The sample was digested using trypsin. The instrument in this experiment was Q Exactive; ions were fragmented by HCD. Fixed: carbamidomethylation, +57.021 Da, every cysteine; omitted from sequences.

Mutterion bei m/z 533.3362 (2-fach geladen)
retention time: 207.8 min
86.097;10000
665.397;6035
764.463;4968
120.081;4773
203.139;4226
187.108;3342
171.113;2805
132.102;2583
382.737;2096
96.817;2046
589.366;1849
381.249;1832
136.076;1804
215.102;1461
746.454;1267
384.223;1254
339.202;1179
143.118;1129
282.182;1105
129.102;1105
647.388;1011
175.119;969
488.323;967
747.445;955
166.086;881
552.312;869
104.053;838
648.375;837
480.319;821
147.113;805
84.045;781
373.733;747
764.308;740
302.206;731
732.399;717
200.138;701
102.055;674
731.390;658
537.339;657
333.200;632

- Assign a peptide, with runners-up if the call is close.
  QVGVPALVVAL [99%]

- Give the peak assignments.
  84.045,imm Q-17
86.097,imm L/I
132.102,y1
143.118,internal-VA-28
171.113,internal-VA
200.138,a2
203.139,y2
282.182,internal-PAL
302.206,y3
381.249,internal-VPAL
384.223,b4
480.319,internal-PALVV
552.312,b6
647.388,b7-18
648.375,b7-17
665.397,b7
746.454,b8-18
747.445,b8-17
764.463,b8

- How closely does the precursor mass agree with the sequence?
  Since the calculated m/z is 533.3370, the error works out to -1.4 ppm.

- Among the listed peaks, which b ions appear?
  b4, b6, b7 and b8.

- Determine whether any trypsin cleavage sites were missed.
  Zero.